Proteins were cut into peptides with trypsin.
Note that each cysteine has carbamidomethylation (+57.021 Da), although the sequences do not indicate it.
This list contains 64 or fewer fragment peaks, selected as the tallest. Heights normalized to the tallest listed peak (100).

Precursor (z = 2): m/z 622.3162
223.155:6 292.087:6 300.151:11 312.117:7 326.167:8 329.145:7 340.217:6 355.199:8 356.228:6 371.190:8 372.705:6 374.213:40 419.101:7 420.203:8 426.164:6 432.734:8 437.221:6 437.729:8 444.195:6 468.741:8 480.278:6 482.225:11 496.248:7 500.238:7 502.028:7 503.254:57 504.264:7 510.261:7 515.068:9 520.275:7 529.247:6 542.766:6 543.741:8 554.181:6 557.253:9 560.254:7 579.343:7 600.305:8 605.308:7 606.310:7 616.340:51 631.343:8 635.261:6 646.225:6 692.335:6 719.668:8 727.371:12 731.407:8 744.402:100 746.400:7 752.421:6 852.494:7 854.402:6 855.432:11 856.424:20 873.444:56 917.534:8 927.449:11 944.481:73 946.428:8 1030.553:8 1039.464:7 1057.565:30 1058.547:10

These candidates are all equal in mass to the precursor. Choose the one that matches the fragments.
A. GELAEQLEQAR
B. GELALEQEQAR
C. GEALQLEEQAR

A: GELAEQLEQAR. Counting the matched b and y ions gives 12 for A, 8 for B and 6 for C.

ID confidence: almost certain
What each peak is: {"374.21": "y3", "503.25": "y4", "616.34": "y5", "744.40": "y6", "372.71": "y6++", "873.44": "y7", "437.22": "y7++", "944.48": "y8", "1057.57": "y9", "300.15": "b3", "371.19": "b4", "500.24": "b5", "727.37": "y6-NH3", "855.43": "y7-H2O", "856.42": "y7-NH3", "927.45": "y8-NH3", "520.28": "y9-H2O++", "482.23": "b5-H2O", "329.15": "internal AEQ"}